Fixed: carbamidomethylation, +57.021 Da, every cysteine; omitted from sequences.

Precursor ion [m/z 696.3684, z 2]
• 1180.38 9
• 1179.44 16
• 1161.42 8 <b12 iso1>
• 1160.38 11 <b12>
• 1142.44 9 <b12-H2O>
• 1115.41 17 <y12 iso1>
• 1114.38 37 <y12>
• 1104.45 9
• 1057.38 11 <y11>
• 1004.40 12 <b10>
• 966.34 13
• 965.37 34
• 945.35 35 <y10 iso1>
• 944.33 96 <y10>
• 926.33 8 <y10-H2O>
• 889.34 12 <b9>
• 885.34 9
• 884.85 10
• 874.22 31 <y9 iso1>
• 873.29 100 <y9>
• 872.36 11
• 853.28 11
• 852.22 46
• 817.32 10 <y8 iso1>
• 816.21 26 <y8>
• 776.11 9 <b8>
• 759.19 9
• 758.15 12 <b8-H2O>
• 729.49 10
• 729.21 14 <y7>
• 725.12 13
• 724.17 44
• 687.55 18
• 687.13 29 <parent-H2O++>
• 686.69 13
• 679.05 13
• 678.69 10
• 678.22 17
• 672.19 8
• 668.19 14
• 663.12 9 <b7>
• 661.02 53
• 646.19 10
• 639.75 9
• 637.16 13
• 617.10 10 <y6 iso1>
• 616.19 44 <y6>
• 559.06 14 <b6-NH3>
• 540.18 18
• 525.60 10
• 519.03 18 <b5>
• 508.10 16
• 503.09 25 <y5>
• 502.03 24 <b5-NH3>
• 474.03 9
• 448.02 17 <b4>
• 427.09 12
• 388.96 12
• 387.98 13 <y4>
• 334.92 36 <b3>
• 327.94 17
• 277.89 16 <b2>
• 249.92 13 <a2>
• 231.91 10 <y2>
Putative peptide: NYGLAGSIIDGVGR
Estimated probability: 0.99
Also possible: nothing close
Mods: none; Formula: C60H98N18O20; Theoretical neutral mass: 1390.7205 Da; Precursor error: +1.3 ppm; Intensity explained: 59%; Cleavages seen: 10 of 13; Order not shown by the fragments: N1-Y2, G11-V12, G13-R14

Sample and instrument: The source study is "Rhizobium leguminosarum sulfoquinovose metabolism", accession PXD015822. The sample material stems from Rhizobium cf. leguminosarum. Enzymatic digestion was performed using trypsin. Peptides were fragmented with CID and the spectra were recorded on LTQ Orbitrap Elite. Fragment m/z values are accurate only to about 0.5.